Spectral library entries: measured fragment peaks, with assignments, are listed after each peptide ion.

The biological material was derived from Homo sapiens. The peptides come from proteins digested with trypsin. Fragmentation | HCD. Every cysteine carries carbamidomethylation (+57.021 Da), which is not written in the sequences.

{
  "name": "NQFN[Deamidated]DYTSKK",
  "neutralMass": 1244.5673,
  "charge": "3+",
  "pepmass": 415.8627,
  "data": [[110.072, 964], [115.051, 774], [119.050, 727], [120.081, 8915, "immonium F"], [129.103, 5205, "y1-H2O"], [130.087, 1313, "y1-NH3"], [132.077, 3257], [136.076, 9999, "immonium Y"], [147.113, 1261, "y1"], [159.113, 881], [175.119, 703], [185.057, 936], [209.057, 1108], [216.134, 1219, "int(SK)"], [226.083, 1483, "b2-NH3"], [231.113, 808], [243.109, 1208, "b2"], [269.093, 6489], [275.209, 1081, "y2"], [311.102, 3945], [313.679, 1583, "y5++"], [327.145, 715], [328.129, 1384], [356.124, 1062], [362.240, 3899, "y3"], [384.176, 767], [400.230, 1169], [419.701, 1119, "y7-H2O++"], [420.200, 1590, "y7-NH3++"], [428.214, 1401], [428.708, 9301, "y7++"], [440.263, 1478], [463.291, 5322, "y4"], [463.349, 932], [502.244, 1235, "y8++"], [626.358, 3171, "y5"], [741.378, 1532, "y6"], [856.407, 3559, "y7"], [1027.487, 769], [1243.686, 951]]
}
Est. probability: 99%

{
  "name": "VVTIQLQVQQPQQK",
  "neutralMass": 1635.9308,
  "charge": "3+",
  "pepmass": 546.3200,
  "data": [[101.071, 4936, "immonium Q"], [110.072, 4516], [120.081, 4741], [129.066, 1254], [129.102, 4379, "y1-H2O"], [130.086, 1804, "y1-NH3"], [136.076, 5566], [143.118, 1535], [147.113, 2553, "y1"], [171.113, 1282], [171.149, 5937, "a2"], [173.129, 1209], [175.119, 3881], [187.108, 1272], [187.144, 3340], [199.144, 3418, "b2"], [215.139, 1434], [226.119, 1974], [242.150, 2167], [258.145, 1629, "y2-NH3"], [275.171, 1758, "y2"], [282.181, 1362, "b3-H2O"], [286.140, 2196], [300.191, 1684, "b3"], [343.198, 2407, "int(TIQ)"], [354.177, 2023, "int(QQP)"], [370.208, 1196, "int(QLQ)"], [500.283, 9999, "y4"], [541.284, 2265], [541.335, 1219, "b5"], [610.330, 1788], [611.314, 2311, "y5-NH3"], [688.351, 1976], [739.375, 1793, "y6-NH3"], [756.400, 1836, "y6"], [759.390, 1274], [855.468, 2942, "y7"], [966.500, 1315, "y8-NH3"], [988.459, 1719], [989.460, 2344]]
}
Est. probability: 99%

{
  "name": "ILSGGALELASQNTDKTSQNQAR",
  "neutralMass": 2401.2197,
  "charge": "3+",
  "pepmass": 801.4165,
  "data": [[199.181, 5248, "a2"], [227.176, 1745, "b2"], [273.119, 347, "int(SGGA)"], [284.010, 297], [314.208, 287, "b3"], [315.168, 405, "int(LSGG)"], [372.222, 366], [386.204, 951], [516.432, 354], [540.825, 309], [610.324, 325], [628.333, 455], [637.368, 367], [698.322, 316], [739.359, 1542, "y13++"], [739.851, 350], [762.068, 299], [774.752, 2223], [774.876, 845, "y14++"], [775.391, 1144], [795.415, 467, "prec-H2O+++"], [804.388, 438, "y7"], [831.414, 1720, "y15++"], [886.913, 423], [895.936, 2051, "y16++"], [924.735, 294], [932.495, 882, "y8"], [952.476, 2536, "y17++"], [988.000, 1211, "y18++"], [1017.516, 521], [1045.007, 2314, "y20++"], [1071.051, 323], [1079.521, 516, "y21-H2O++"], [1080.026, 896, "y21-NH3++"], [1088.535, 9999, "y21++"], [1145.085, 500, "y22++"], [1146.079, 882], [1477.736, 496], [1549.700, 353], [2120.757, 410]]
}
Est. probability: 99%

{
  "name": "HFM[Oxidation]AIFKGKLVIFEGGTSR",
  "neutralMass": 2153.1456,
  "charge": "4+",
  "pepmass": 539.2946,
  "data": [[110.071, 2480, "immonium H"], [120.074, 360], [120.081, 5888, "immonium F"], [125.574, 293], [126.984, 328], [129.103, 602], [136.076, 454], [157.134, 746], [170.282, 374], [175.076, 449], [175.119, 519, "y1"], [185.165, 1349], [203.217, 420], [233.166, 3950, "int(IF-CO)"], [261.159, 1921, "int(IF)"], [272.919, 519], [278.075, 556], [285.135, 1127, "b2"], [301.058, 612], [420.220, 644, "y4"], [466.322, 597], [477.242, 9999, "y5"], [486.304, 668], [503.208, 861, "b4"], [506.158, 708], [588.274, 619, "y6-H2O"], [606.287, 5859, "y6"], [616.297, 695, "b5"], [753.354, 3493, "y7"], [754.367, 893], [815.446, 779], [816.448, 2202], [866.425, 1107, "y8"], [1234.505, 775], [1349.069, 722], [2023.904, 760]]
}
Est. probability: 99%

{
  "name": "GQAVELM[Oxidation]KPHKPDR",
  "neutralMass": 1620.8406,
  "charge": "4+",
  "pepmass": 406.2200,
  "data": [[110.073, 1498, "immonium H"], [129.067, 2181], [129.104, 4104], [136.077, 1632], [141.067, 3049], [143.119, 7963, "int(AV-CO)"], [152.036, 2037], [159.078, 2561], [169.062, 3711, "b2-NH3"], [171.115, 2776, "int(AV)"], [173.130, 1535], [175.121, 5761, "y1"], [186.089, 3589, "b2"], [187.073, 1457], [201.125, 1815, "int(VE-CO)"], [229.121, 1470, "int(VE)"], [363.217, 1459, "int(KPH)"], [375.210, 2359, "y6++"], [379.881, 1548, "y9+++"], [387.202, 7992, "y3"], [395.560, 1986], [414.723, 2707], [416.265, 1383], [416.892, 2866], [421.151, 1963], [439.259, 1516, "y7++"], [445.737, 1478], [455.920, 2174, "y11+++"], [480.778, 1640, "y8-CH4SO++"], [512.777, 2849, "y8++"], [516.610, 2189], [527.774, 2556], [537.319, 3120, "y9-CH4SO++"], [569.320, 5292, "y9++"], [592.837, 2785], [601.842, 5131, "y10-CH4SO++"], [624.836, 3669, "y10-H2O++"], [633.841, 9999, "y10++"], [642.364, 2458], [749.413, 7338, "y6"]]
}
Est. probability: 99%

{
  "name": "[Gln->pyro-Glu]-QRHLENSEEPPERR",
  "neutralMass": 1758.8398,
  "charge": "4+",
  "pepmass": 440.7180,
  "data": [[166.114, 1270, "y2++"], [175.119, 752, "y1"], [203.104, 626, "b3++"], [259.646, 897, "b4++"], [268.140, 1147, "b2"], [305.991, 790], [310.170, 2047], [324.167, 4626, "b5++"], [327.688, 9999, "y5++"], [365.211, 870], [381.190, 2157, "b6++"], [383.205, 598, "y6-H2O++"], [392.210, 1332, "y6++"], [405.200, 4454, "b3"], [424.705, 902, "b7++"], [431.957, 690], [432.211, 850], [436.215, 3081, "prec-H2O++++"], [436.463, 9557, "prec-NH3++++"], [436.714, 7920, "prec-NH3++++ M+1"], [456.733, 1475, "y7++"], [480.222, 749, "b8-H2O++"], [480.718, 742, "b8-NH3++"], [489.227, 1194, "b8++"], [500.249, 2849, "y8++"], [518.284, 1803, "b4"], [545.236, 886, "b9-NH3++"], [548.270, 688], [548.760, 799, "y9-NH3++"], [553.746, 2172, "b9++"], [557.268, 7110, "y9++"], [562.751, 569], [575.280, 595], [603.786, 1421], [612.785, 879, "y10-H2O++"], [621.793, 1450, "y10++"], [622.292, 1614, "y10++ M+1"], [627.274, 634], [647.335, 1305], [648.331, 517]]
}
Est. probability: 99%